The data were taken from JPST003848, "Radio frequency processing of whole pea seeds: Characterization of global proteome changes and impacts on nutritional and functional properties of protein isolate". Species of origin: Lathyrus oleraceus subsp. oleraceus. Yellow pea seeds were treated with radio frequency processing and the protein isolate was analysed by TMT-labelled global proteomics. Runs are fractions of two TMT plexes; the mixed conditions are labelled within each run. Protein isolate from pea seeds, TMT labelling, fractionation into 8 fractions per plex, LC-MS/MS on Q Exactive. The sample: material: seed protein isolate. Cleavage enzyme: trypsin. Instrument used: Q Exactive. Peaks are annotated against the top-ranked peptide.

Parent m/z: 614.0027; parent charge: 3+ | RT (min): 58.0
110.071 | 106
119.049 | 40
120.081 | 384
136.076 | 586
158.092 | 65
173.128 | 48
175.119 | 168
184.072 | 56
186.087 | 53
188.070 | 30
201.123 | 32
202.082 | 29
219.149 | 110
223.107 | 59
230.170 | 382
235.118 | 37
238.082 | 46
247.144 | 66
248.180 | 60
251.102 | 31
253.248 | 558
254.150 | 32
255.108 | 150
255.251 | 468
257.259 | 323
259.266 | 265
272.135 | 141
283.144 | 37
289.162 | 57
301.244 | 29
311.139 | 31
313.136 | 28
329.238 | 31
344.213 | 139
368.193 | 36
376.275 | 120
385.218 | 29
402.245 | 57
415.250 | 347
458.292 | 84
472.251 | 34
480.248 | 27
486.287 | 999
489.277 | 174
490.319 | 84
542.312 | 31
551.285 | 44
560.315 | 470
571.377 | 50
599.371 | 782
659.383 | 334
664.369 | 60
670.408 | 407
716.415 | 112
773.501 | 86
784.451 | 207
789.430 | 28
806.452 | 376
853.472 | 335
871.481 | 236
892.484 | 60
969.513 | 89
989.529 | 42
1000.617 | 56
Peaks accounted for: 175.119 y1 +R, 289.162 y2 +N, 402.245 y3 +I, 489.277 y4 +S, 560.315 y5 +A, 659.383 y6 +V, 806.452 y7 +F, 969.513 y8 +Y, 344.213 b1 +[+229.1629]-N, 415.250 b2 +A, 486.287 b3 +A, 599.371 b4 +I, 670.408 b5 +A, 784.451 b6 +N, 871.481 b7 +S, 158.092 y1-17, 272.135 y2-17, 385.218 y3-17, 472.251 y4-17, 789.430 y7-17, 853.472 b7-18, 458.292 a3, 571.377 a4, 173.128 internal SI-28, 184.072 internal NS-18, 186.087 internal AN, 201.123 internal SI, 202.082 internal NS, 219.149 internal FV-28, 223.107 internal SY-28, 247.144 internal FV, 251.102 internal SY, 283.144 internal YF-28, 311.139 internal YF, 120.081 imm(F), 136.076 imm(Y), 230.170 whole tag
Potential peptides:
* [+229.1629]-NAAIANSYFVASINR (0.99)
Molecular formula: C79[13C]4H131N22[15N]O24
Monoisotopic mass: 1838.9842 Da
Explained intensity: 72%
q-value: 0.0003
From protein: Beta-ureidopropionase (KIW84_072598, A0A9D4VLE3)
Protein positions: 290-304
Organism: Pisum sativum
Order not shown by the fragments: none